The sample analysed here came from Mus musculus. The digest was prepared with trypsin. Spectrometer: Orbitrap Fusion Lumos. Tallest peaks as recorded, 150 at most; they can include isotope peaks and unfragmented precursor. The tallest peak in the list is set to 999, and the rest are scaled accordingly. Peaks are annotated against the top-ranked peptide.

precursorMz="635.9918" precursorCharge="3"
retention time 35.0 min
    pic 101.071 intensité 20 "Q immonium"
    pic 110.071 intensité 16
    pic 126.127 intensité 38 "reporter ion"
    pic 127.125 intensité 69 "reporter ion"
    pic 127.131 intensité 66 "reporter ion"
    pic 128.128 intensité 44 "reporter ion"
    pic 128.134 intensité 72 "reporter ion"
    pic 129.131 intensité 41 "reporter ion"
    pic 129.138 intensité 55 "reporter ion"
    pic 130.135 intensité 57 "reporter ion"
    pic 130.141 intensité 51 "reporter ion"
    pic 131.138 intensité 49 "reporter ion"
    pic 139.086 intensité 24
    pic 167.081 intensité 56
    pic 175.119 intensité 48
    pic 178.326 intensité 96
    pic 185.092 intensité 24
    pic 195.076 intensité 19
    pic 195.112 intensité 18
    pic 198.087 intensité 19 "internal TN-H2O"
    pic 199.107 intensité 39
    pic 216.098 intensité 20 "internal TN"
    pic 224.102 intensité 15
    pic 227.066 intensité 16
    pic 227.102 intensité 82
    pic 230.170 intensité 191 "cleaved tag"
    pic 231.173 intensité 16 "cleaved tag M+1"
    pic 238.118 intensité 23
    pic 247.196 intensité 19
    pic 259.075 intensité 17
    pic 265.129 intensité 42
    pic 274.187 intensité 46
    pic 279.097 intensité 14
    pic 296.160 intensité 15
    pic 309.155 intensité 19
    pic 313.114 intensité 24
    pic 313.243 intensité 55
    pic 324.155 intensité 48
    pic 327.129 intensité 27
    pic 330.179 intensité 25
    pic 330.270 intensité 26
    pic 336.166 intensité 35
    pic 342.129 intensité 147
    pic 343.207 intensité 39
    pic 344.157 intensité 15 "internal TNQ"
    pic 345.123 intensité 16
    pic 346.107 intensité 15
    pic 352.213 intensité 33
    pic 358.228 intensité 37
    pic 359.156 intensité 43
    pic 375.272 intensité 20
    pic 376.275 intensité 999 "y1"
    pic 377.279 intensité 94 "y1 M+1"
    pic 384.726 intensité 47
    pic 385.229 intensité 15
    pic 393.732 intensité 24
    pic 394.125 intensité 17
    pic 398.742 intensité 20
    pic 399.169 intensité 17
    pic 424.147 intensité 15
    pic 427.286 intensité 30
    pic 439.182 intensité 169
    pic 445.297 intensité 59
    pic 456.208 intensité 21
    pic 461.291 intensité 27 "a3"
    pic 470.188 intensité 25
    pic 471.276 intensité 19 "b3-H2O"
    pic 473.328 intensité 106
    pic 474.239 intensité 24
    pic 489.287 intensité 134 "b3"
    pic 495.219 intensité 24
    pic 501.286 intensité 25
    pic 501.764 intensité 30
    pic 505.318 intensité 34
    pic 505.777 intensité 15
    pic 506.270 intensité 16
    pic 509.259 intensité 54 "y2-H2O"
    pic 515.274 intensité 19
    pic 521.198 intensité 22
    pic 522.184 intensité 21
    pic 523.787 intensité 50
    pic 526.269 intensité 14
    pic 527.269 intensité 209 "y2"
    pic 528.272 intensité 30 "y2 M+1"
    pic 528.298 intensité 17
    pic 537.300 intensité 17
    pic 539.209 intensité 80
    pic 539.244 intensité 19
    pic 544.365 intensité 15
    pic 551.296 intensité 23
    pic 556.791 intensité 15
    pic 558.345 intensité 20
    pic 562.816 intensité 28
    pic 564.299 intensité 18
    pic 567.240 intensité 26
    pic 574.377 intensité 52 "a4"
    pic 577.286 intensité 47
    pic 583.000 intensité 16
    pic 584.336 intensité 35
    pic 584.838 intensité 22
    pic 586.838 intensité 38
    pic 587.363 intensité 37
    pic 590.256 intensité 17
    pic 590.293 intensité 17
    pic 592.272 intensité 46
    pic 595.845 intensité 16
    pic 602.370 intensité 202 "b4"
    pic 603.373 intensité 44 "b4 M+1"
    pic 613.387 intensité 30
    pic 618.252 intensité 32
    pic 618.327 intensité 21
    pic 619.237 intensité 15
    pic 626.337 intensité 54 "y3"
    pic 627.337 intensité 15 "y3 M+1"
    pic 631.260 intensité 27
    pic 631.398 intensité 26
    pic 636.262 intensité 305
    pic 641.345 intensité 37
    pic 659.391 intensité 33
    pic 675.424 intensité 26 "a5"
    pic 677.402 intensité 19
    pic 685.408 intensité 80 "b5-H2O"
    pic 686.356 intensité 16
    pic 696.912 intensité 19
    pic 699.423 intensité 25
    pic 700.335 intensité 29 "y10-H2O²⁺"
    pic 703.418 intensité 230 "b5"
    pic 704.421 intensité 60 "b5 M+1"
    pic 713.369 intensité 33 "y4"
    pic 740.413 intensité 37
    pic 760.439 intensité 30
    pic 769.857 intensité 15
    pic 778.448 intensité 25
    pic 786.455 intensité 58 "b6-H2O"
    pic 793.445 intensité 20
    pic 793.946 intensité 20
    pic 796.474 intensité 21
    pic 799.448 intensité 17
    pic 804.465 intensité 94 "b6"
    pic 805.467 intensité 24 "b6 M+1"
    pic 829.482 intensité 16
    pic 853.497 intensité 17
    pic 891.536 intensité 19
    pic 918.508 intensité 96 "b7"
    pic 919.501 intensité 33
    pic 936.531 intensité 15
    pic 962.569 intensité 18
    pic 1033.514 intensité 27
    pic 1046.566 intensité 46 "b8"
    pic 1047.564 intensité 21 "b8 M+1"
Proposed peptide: [TMT6plex]-TGTLTTNQM[Oxidation]SVC[Trioxidation]K[TMT6plex]
How sure: strong, 90%
Also possible: n/a
Modified residues: a TMT 6/10/11-plex tag on the N-terminus, oxidation on M9, trioxidation on C12 and a TMT 6/10/11-plex tag on K13
Calculated mass: 1904.9589 Da
Precursor error: -2.8 ppm
Intensity explained: 50%
Cleavages seen: 10 of 12
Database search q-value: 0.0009
From protein: Sarcoplasmic/endoplasmic reticulum calcium ATPase 1 (Atp2a1, Q8R429)
Organism: Mus musculus
Observed mass: 1904.954 Da